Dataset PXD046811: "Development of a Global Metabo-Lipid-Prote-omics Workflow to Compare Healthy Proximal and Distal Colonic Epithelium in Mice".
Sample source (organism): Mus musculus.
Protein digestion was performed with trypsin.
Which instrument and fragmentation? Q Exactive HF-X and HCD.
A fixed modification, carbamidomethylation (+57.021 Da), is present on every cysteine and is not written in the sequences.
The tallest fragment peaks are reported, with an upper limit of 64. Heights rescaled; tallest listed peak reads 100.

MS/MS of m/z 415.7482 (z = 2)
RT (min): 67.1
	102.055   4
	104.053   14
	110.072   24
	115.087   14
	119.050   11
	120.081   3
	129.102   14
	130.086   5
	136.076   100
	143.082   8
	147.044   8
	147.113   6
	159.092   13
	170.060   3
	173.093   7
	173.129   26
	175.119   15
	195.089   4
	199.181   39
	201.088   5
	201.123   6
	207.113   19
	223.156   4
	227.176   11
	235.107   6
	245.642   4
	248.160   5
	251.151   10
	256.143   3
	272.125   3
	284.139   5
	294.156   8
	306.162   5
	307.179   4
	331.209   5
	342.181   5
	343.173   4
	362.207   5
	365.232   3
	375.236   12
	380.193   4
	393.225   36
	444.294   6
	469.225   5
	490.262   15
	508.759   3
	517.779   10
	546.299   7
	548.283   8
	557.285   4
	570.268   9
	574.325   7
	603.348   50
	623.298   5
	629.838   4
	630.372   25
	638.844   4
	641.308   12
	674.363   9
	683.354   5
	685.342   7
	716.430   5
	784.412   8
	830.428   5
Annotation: 175.12 is y(1) +R; 331.21 is y(3) +VG; 444.29 is y(4) +I; 630.37 is y(5) +W; 201.12 is b(2) +TV; 307.18 is y(5)-NH3²⁺; 173.13 is a(2); 159.09 is W immonium
Peptide call: TVWIVGR
ID confidence: probable, 90%
Other candidates: none close
Mods: none
Formula: C39H63N11O9
Mass error: +1.0 ppm
Explained intensity: 14%
Cleavages seen: 4 of 6
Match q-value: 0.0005
Taxon: Mus musculus
Observed mass: 829.482 Da
Apparently also in the isolation window: HGVVPLATYMR (3+), giving 195.09 is b(2); 294.16 is b(3); 306.16 is y(2); 393.23 is b(4); 469.23 is y(3); 570.27 is y(4); 641.31 is y(5)